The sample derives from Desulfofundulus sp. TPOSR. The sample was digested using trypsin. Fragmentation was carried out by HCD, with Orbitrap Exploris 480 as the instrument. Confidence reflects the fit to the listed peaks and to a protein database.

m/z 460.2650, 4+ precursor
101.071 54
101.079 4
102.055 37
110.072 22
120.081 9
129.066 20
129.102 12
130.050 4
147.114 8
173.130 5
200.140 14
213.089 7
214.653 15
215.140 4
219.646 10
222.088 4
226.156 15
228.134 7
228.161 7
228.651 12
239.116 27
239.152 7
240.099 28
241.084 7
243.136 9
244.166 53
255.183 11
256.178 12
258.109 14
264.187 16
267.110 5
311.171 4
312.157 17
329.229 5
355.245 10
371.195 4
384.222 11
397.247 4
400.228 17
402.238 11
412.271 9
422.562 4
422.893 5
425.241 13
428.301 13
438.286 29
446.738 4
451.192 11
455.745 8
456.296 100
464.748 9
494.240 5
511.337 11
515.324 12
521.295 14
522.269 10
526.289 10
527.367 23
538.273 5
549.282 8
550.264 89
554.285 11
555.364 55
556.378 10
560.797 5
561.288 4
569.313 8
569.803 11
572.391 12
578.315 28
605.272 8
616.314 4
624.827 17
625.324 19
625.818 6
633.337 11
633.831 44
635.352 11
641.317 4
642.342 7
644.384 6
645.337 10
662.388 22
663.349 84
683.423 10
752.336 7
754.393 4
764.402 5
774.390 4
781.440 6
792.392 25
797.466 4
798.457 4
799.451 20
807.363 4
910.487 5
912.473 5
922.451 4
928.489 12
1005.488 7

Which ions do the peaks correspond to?
y1 +K (147.114) | y2 +P (244.166) | y4 +GT (402.238) | y5 +L (515.324) | y6 +F (662.388) | y7 +H (799.451) | y7++ (400.228) | y8 +E (928.489) | y8++ (464.748) | y9++ +L (521.295) | y10++ +N (578.315) | y11++ +Q (642.342) | b2 +VR (256.178) | b3 +V (355.245) | b4 +T (456.296) | b4++ (228.651) | b5 +V (555.364) | b6 +Q (683.423) | b7 +N (797.466) | y1-H2O (129.102) | y2-H2O (226.156) | y4-H2O (384.222) | y6-H2O (644.384) | y7-H2O (781.440) | y8-H2O (910.487) | y8-H2O++ (455.745) | y10-H2O++ (569.313) | y10-NH3++ (569.803) | y11-H2O++ (633.337) | y11-NH3++ (633.831) | b2-NH3 (239.152) | b2-NH3++ (120.081) | b4-H2O (438.286) | b4-H2O++ (219.646) | a4 (428.301) | a5 (527.367) | int(VQ-CO) (200.140) | int(LE-CO) (215.140) | int(VQ) (228.134) | int(EH-CO) (239.116) | int(LE) (243.136) | int(EH) (267.110) | int(NLEH) (494.240) | Q immonium (101.071) | E immonium (102.055) | H immonium (110.072)

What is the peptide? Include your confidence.
VRVTVQNLEHFLGTPK (prob. 0.99)

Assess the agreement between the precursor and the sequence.
The computed m/z is 460.2625; the error is therefore +5.4 ppm.

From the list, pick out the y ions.
y1, y2, y4, y5, y6, y7, y8, y9, y10 and y11.

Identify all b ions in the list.
b2, b3, b4, b5, b6 and b7.